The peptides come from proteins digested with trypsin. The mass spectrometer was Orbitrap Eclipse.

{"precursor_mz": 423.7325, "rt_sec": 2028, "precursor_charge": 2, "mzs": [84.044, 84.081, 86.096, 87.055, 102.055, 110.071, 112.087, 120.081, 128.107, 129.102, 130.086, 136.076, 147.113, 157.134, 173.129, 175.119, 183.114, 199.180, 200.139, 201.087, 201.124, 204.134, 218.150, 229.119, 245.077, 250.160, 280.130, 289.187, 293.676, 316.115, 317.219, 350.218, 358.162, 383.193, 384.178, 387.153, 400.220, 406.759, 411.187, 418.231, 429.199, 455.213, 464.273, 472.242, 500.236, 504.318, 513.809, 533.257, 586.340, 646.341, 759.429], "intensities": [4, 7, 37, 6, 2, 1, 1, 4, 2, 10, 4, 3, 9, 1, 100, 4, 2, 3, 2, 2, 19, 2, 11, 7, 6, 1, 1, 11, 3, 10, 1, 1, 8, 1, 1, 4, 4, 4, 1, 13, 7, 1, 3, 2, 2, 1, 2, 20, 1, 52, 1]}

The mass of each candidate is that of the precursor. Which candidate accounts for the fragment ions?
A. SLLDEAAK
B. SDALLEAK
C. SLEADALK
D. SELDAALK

Answer: A
b and y ions matched to peaks: 8 for A, 3 for B, 4 for C and 2 for D.

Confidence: 99%
Ions assigned: Imm-E-H2O (84.044) | Imm-K-NH3 (84.081) | Imm-L/I (86.096) | Imm-E (102.055) | y1-H2O+ (129.102) | y1-NH3+ (130.086) | y1+ (147.113) | a2+ (173.129) | b2-H2O+ (183.114) | y2-H2O+ (200.139) | internal EA (201.087) | b2+ (201.124) | y2+ (218.150) | internal LD (229.119) | internal DE (245.077) | y3+ (289.187) | internal DEA (316.115) | internal LDE (358.162) | internal DEAA (387.153) | y4-H2O+ (400.220) | y4+ (418.231) | internal LDEA (429.199) | y5+ (533.257) | y6+ (646.341) | y7+ (759.429)